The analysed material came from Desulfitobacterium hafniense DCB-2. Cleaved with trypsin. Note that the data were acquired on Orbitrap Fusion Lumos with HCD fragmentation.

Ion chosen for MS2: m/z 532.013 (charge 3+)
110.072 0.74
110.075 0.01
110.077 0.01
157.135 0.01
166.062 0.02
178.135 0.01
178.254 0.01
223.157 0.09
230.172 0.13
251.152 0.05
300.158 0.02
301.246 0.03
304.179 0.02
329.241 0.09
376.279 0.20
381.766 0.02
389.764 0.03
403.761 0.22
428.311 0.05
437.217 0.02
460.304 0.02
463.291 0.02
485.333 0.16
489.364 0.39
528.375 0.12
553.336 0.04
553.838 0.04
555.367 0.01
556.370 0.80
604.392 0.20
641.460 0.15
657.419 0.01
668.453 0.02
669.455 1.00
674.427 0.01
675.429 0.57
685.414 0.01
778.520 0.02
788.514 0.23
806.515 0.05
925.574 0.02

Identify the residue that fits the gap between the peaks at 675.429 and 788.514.
The interval measures 113.085 and matches leucine or isoleucine (L/I), residue mass 113.084.

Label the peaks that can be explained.
376.279 y1+, 489.364 y2+, 604.392 y3+, 675.429 y4+, 788.514 y5+, 925.574 y6+, 463.291 y6++, 329.241 b1+, 428.311 b2+, 485.333 b3+, 556.370 b4+, 669.455 b5+, 806.515 b6+, 403.761 b6++, 460.304 b7++, 553.336 b9++, 657.419 y4-H2O+, 301.246 a1+, 528.375 a4+, 641.460 a5+, 778.520 a6+, 223.157 internal-IH-CO, 251.152 internal-IH, 300.158 internal-IAD, 437.217 internal-HIAD, 110.072 H immonium, 230.172 tag ion, 553.838 b9++ iso1

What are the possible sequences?
* (tmt)-VVGAIHIADIK(tmt), probability 99%

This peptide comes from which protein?
Diguanylate cyclase and metal dependent phosphohydrolase (Dhaf_4565, B8FWR8), residues 150 to 160.